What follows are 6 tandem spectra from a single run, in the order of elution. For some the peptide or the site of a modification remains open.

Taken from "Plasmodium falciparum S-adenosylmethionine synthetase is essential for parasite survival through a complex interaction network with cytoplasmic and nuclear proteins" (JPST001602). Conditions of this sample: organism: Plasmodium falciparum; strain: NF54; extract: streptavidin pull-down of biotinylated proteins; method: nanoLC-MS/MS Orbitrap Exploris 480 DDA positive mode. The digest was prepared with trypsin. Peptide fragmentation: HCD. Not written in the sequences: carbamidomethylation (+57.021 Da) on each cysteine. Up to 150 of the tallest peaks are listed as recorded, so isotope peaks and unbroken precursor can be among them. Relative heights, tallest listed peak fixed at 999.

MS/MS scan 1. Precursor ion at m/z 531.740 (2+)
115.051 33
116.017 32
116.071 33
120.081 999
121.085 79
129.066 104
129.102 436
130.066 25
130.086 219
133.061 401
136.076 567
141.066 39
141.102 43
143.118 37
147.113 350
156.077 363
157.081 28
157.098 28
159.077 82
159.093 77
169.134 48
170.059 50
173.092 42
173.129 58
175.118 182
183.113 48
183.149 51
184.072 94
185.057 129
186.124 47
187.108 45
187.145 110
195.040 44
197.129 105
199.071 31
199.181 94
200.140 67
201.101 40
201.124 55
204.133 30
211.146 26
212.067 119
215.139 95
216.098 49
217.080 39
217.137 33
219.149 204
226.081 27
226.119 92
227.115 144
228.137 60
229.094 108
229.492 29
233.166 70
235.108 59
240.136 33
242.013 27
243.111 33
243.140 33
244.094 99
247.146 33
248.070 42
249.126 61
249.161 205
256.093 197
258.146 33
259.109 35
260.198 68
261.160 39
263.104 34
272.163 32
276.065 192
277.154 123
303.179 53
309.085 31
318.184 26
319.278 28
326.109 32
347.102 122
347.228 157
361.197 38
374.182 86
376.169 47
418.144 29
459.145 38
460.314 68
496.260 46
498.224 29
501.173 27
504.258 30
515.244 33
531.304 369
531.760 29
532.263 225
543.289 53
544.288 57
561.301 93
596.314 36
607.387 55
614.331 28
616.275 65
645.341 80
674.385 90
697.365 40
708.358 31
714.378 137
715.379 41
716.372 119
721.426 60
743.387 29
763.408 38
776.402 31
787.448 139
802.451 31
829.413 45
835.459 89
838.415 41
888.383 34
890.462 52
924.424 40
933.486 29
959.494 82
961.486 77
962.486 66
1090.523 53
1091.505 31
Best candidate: DCAATGLFAH [85%]
Formula: C45H67N13O15S | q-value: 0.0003 | Observed mass: 1061.465 Da
Fragment ions: 156.077 = y1, 227.115 = y2, 374.182 = y3, 544.288 = y5, 645.341 = y6, 716.372 = y7, 276.065 = b2, 347.102 = b3, 418.144 = b4, 501.173 = b5-H2O, 248.070 = a2, 318.184 = GLF internal, 120.081 = Imm-F, 121.085 = Imm-F isotope, 157.081 = y1 isotope

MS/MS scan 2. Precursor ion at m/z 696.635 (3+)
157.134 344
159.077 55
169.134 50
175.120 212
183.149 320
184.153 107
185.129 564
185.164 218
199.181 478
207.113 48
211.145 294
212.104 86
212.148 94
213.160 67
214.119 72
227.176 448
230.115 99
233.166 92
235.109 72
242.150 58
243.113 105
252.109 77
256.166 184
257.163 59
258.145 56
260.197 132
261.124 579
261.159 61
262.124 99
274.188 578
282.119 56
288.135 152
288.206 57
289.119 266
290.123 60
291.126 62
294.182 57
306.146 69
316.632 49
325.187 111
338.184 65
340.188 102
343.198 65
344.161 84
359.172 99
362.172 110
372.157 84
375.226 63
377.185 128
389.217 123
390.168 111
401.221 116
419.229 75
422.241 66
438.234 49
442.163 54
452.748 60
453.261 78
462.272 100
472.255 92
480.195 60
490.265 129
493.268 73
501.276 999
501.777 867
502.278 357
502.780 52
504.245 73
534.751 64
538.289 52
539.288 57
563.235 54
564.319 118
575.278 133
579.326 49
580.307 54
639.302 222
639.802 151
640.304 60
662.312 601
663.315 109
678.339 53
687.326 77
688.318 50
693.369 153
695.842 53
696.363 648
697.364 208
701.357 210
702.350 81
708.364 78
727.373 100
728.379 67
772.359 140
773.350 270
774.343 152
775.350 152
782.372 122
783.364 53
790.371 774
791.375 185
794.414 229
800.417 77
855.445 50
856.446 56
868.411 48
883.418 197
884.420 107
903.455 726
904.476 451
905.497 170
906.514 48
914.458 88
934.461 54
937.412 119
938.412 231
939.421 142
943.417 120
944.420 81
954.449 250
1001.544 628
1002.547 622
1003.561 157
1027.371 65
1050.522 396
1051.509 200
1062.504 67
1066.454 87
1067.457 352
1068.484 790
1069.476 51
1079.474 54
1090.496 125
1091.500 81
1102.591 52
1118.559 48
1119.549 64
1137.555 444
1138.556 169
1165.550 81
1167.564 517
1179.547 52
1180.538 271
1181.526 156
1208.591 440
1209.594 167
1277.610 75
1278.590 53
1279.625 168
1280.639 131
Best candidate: HNNNTCNN[Deamidated]GFNVYYDLK [35%]; alternatively HNNNTCN[Deamidated]NGFNVYYDLK [5%]
Observed mass: 2086.883 Da
Fragment ions (best match): 260.197 = y2, 375.226 = y3, 538.289 = y4, 701.357 = y5, 800.417 = y6, 914.458 = y7, 1118.559 = y9, 252.109 = b2, 480.195 = b4, 291.126 = b5++, 1027.371 = b9, 563.235 = b5-H2O, 282.119 = b5-H2O++

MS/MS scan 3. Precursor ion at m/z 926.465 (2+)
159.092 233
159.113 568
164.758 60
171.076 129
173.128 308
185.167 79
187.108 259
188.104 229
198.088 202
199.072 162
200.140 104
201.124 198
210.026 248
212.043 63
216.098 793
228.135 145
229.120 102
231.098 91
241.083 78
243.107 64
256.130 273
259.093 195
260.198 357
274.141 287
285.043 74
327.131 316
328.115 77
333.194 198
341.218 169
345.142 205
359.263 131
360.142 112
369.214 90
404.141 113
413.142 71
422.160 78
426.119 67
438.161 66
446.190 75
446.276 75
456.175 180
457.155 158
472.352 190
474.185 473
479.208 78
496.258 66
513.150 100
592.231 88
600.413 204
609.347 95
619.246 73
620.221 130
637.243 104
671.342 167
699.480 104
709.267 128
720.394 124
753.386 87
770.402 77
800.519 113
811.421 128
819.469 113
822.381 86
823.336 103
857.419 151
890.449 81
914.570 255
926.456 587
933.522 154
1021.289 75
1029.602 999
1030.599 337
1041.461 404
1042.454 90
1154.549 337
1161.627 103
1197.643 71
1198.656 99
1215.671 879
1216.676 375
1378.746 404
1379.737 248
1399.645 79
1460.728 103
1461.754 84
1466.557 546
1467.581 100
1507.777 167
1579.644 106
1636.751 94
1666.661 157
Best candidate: NTEEYWN[Deamidated]NTVQLVLK [95%]
Formula: C83H126N20O28 | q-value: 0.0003 | Observed mass: 1850.915 Da
Fragment ions: 260.198 = y2, 359.263 = y3, 472.352 = y4, 600.413 = y5, 699.480 = y6, 800.519 = y7, 914.570 = y8, 1029.602 = y9, 1215.671 = y10, 1378.746 = y11, 1507.777 = y12, 216.098 = b2, 345.142 = b3, 474.185 = b4, 637.243 = b5, 823.336 = b6, 1197.643 = y10-H2O, 1198.656 = y10-NH3, 198.088 = b2-H2O, 199.072 = b2-NH3, 327.131 = b3-H2O, 328.115 = b3-NH3, 456.175 = b4-H2O, 457.155 = b4-NH3, 619.246 = b5-H2O, 620.221 = b5-NH3, 188.104 = a2, 446.190 = a4, 173.128 = TV-CO internal, 200.140 = VQ-CO internal, 201.124 = TV internal, 228.135 = VQ internal, 231.098 = TE internal, 241.083 = EE-H2O internal, 259.093 = EE internal, 341.218 = VQL internal, 360.142 = TEE internal, 422.160 = EEY internal, 159.092 = Imm-W, 1030.599 = y9 isotope, 1216.676 = y10 isotope

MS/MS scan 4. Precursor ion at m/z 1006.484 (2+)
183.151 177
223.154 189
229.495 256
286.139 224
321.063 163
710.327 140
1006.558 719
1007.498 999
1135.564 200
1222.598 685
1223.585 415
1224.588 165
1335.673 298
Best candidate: IGDFDELSSMDVLQMVGR [60%]
Observed mass: 2010.953 Da
Fragment ions: 1135.564 = y10, 1222.598 = y11, 1335.673 = y12, 286.139 = b3

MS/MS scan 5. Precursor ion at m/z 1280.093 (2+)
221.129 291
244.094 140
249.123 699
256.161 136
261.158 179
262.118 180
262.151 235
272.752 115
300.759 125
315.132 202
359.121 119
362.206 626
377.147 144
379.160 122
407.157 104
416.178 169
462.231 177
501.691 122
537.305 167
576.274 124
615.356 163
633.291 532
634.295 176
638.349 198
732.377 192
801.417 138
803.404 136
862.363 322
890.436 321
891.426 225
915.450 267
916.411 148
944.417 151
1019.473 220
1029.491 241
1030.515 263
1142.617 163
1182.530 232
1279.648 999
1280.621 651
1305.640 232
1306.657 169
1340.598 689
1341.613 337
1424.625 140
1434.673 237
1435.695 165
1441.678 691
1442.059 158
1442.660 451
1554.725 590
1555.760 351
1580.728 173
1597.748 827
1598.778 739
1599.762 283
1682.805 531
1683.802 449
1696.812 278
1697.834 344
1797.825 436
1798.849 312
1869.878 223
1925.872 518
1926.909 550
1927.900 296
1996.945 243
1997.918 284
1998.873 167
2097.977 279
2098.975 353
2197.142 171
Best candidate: FNDEENLVYEYINNYTNYLK picked at isotope +1 [99%]
Formula: C117H164N26O39 | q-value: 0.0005 | Observed mass: 2558.171 Da (M+1 peak)
Fragment ions: 537.305 = y4, 638.349 = y5, 801.417 = y6, 915.450 = y7, 1029.491 = y8, 1305.640 = y10, 1434.673 = y11, 1597.748 = y12, 1696.812 = y13, 262.118 = b2, 377.147 = b3, 862.363 = b7, 1580.728 = y12-NH3, 944.417 = b8-NH3

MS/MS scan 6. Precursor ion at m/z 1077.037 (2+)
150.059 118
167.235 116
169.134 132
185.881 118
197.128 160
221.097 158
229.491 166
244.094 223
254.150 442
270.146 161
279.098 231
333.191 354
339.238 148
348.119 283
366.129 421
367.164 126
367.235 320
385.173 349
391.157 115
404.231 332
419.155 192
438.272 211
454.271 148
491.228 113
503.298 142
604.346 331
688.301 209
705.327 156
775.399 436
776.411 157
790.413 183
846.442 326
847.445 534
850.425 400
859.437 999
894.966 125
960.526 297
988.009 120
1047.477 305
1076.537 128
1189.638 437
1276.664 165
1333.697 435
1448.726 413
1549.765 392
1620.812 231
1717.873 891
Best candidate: DQVNTFDNIFIAPVGISTAM [85%]
Formula: C96H149N23O31S | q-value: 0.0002 | Observed mass: 2152.059 Da
Fragment ions: 150.059 = y1, 221.097 = y2, 775.399 = y8, 846.442 = y9, 1333.697 = y13, 1448.726 = y14, 244.094 = b2, 705.327 = b6, 1047.477 = b9, 391.157 = y4-H2O, 688.301 = b6-NH3, 254.150 = PVG internal, 367.235 = PVGI internal, 454.271 = PVGIS internal